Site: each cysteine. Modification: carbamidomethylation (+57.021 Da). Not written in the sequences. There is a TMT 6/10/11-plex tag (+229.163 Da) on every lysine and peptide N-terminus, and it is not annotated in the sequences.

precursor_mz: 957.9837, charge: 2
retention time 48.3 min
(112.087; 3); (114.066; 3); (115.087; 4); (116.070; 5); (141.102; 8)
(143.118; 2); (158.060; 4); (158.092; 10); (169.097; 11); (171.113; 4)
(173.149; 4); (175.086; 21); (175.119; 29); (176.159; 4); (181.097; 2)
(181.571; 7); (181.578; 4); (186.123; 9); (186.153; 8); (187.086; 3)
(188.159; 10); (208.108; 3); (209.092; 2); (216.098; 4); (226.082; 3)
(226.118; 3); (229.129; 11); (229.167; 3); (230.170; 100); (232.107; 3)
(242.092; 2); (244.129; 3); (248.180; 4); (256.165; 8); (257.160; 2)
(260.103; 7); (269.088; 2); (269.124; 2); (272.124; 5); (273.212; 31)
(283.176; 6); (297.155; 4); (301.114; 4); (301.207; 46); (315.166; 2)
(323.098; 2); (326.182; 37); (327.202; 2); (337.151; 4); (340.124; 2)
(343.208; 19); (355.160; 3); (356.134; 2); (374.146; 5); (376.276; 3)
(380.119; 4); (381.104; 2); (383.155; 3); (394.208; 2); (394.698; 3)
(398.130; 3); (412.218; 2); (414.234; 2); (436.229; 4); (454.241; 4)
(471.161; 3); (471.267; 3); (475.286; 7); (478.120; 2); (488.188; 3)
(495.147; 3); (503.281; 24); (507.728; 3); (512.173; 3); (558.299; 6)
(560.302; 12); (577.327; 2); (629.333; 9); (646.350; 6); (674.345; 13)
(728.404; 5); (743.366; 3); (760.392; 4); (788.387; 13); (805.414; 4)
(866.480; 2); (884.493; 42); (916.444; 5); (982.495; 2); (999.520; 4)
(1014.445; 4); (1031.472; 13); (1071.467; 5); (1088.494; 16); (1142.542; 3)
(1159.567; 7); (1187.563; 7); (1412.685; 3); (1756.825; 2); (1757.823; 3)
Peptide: AW[Oxidation]GNNQDGVVASQPAR, probability 0.90
Modified residues: oxidation on W2 | Mass error: -1.0 ppm | Protein match: Synaptosomal-associated protein 25 (Snap25, P60879) | Residues: 104-119 | Measured neutral mass: 1913.953 Da
Peak identities: 175.12 y1+; 343.21 y3+; 471.27 y4+; 558.30 y5+; 629.33 y6+; 728.40 y7+; 884.49 y9+; 999.52 y10+; 1412.69 y14+; 301.21 b1+; 503.28 b2+; 560.30 b3+; 674.35 b4+; 788.39 b5+; 916.44 b6+; 1031.47 b7+; 1088.49 b8+; 1187.56 b9+; 158.09 y1-NH3+; 229.13 y2-NH3+; 326.18 y3-NH3+; 454.24 y4-NH3+; 866.48 y9-H2O+; 982.50 y10-NH3+; 1014.45 b7-NH3+; 1071.47 b8-NH3+; 273.21 a1+; 475.29 a2+; 646.35 a4+; 760.39 a5+; 1159.57 a9+; 141.10 int PA-CO; 143.12 int VA-CO; 169.10 int PA; 171.11 int VA; 216.10 int SQ; 226.12 int QP; 232.11 int W[Oxidation]G-CO; 256.17 int GVV; 260.10 int W[Oxidation]G; 272.12 int DGV; 297.16 int QPA; 301.11 int QDG; 327.20 int GVVA; 374.15 int W[Oxidation]GN; 488.19 int W[Oxidation]GNN; 112.09 Imm-R-NH3; 230.17 whole tag

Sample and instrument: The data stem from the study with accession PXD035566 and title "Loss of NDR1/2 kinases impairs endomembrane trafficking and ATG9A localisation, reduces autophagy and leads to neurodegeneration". organism=Mus musculus. Conditions of this sample: strain: C57BL/6J background; material: hippocampus; time: postnatal day 20; extract: total proteome (phospho-enrichment flow-through), high-pH reversed-phase fraction; tmt mix: 5 control and 5 Ndr1/2 double knockout hippocampi; fraction: high-pH fraction 4. Protease for the digest: trypsin. Spectra were acquired by HCD fragmentation; the instrument was Orbitrap Eclipse.